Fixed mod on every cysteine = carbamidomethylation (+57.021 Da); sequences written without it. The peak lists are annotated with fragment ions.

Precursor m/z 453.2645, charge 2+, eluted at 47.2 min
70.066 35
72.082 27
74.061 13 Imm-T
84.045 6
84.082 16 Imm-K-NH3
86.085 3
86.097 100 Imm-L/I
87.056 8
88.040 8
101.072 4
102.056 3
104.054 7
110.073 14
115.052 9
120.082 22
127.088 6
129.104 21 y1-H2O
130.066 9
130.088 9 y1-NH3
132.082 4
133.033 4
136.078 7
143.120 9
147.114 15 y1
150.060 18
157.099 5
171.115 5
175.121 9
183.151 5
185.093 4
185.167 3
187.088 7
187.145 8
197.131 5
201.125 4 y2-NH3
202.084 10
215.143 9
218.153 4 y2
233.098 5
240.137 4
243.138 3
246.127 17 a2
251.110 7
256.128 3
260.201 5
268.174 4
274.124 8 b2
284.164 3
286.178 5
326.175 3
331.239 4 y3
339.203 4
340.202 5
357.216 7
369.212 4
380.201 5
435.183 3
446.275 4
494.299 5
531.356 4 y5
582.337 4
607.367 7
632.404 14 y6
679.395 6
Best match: SWTSILAK - favoured, 75%
Neutral mass: 904.514 Da

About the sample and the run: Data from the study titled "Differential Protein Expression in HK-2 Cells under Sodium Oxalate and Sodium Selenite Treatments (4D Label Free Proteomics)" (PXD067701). organism=Homo sapiens. The sample: strain: HK-2; material: cells. Proteolysis: trypsin. The peptide ions were fragmented by HCD; the mass spectrometer was Q Exactive.